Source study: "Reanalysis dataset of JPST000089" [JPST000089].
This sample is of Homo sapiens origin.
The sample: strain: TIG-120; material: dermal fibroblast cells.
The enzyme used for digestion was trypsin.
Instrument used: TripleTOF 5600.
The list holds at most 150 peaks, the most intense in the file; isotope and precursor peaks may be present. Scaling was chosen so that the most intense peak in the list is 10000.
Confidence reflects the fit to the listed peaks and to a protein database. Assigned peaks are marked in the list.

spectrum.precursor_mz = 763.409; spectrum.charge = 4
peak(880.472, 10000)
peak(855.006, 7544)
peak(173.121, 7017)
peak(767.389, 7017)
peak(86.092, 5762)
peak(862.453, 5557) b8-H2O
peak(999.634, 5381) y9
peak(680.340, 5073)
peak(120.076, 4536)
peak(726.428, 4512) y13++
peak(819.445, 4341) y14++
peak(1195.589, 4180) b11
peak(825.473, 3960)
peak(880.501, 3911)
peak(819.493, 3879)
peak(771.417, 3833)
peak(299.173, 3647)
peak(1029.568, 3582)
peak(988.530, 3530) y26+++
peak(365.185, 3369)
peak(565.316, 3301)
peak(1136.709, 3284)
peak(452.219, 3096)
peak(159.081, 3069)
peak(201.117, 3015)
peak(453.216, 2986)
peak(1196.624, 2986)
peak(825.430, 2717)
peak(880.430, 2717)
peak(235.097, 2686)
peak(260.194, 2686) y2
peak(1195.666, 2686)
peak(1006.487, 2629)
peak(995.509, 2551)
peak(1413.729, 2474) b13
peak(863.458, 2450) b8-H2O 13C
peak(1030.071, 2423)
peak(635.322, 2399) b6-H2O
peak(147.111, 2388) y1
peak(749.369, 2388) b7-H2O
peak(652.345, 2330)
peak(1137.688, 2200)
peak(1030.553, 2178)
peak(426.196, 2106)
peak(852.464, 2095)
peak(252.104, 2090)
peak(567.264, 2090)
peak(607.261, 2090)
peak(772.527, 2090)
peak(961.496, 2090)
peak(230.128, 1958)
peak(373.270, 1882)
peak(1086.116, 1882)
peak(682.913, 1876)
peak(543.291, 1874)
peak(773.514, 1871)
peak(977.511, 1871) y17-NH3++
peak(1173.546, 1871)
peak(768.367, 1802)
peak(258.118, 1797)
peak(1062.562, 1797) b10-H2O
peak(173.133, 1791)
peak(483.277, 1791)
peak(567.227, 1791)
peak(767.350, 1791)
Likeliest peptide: SLDLSHNLISDFAWSDLHNLSALQLLK
Match confidence: highly likely, 90%
Modifications: none
Chemical formula: C138H216N36O42
Explained intensity: 22%
Cleavages seen: 7 of 26
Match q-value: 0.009
Protein match: Immunoglobulin superfamily containing leucine-rich repeat protein (ISLR, O14498)
Species: Homo sapiens
Observed mass: 3049.607 Da